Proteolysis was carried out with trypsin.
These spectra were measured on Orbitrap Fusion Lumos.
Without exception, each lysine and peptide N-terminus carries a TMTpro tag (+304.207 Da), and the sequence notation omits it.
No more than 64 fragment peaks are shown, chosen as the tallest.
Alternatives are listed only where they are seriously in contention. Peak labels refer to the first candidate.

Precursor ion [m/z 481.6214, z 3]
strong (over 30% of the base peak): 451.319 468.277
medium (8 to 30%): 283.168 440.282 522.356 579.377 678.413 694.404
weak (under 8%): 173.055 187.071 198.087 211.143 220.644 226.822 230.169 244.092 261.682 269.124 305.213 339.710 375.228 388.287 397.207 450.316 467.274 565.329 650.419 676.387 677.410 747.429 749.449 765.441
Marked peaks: [(451.319, "y1"), (522.356, "y2"), (261.682, "y2++"), (579.377, "y3"), (694.404, "y4"), (765.441, "y5"), (468.277, "b1"), (565.329, "b2"), (678.413, "b3"), (749.449, "b4"), (676.387, "y4-H2O"), (747.429, "y5-H2O"), (440.282, "a1"), (650.419, "a3"), (173.055, "internal DG"), (187.071, "internal AD"), (211.143, "internal PL"), (244.092, "internal ADG"), (397.207, "internal PLAD"), (305.213, "tag ion")]
Candidates, best first:
- YPLADGAK	very strong
Error: -0.2 ppm; Share of listed intensity explained: 86%; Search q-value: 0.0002; Measured neutral mass: 1441.842 Da; Residues the ladder does not order: none